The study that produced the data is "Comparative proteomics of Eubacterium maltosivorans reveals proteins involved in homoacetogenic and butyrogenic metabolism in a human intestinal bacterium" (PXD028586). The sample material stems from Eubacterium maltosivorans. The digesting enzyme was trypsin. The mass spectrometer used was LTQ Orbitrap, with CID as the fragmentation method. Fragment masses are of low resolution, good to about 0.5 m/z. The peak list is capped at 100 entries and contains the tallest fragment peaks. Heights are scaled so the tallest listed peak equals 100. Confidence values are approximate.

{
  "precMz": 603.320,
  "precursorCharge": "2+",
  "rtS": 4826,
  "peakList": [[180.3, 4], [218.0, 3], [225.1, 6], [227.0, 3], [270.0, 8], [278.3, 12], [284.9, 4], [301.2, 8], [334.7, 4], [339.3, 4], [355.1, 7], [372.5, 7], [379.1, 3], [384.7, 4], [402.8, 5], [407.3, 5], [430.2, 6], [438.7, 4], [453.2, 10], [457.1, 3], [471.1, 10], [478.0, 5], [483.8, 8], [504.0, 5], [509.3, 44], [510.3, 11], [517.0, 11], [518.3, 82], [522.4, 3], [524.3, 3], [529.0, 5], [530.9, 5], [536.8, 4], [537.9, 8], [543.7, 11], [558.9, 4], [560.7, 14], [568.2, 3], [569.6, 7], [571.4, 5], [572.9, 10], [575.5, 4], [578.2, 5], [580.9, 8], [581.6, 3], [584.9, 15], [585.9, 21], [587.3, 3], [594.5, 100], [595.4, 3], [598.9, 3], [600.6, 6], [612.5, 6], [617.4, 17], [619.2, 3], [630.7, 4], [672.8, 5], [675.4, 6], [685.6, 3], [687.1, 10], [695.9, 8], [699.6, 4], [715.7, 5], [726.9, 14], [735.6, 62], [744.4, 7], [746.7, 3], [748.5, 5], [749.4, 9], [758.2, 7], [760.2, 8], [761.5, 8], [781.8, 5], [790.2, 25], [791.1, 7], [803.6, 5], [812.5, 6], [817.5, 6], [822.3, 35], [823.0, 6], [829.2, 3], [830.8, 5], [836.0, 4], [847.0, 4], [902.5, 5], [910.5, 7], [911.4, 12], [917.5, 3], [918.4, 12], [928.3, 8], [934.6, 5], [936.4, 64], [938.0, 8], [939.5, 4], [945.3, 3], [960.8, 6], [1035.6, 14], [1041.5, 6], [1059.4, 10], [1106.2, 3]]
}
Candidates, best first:
- VAVNSPFNVMK 99%
Mods: none | Chemical formula: C54H88N14O15S | Calculated monoisotopic mass: 1204.6274 Da | Share of listed intensity explained: 49% | Backbone bonds with an ion: 7 of 10 | Taxon: Eubacterium maltosivorans
Matched peaks:
m/z 594.5: prec-18^2
m/z 518.3: y9^2
m/z 936.4: y8
m/z 735.6: y6
m/z 509.3: y9-18^2
m/z 822.3: y7
m/z 1035.6: y9
m/z 918.4: y8-18
m/z 911.4: b9-17
m/z 278.3: y2
m/z 1059.4: b10
m/z 471.1: b5
m/z 453.2: b5-18
m/z 270.0: b3
m/z 928.3: b9
m/z 910.5: b9-18
m/z 1041.5: b10-18
m/z 568.2: b6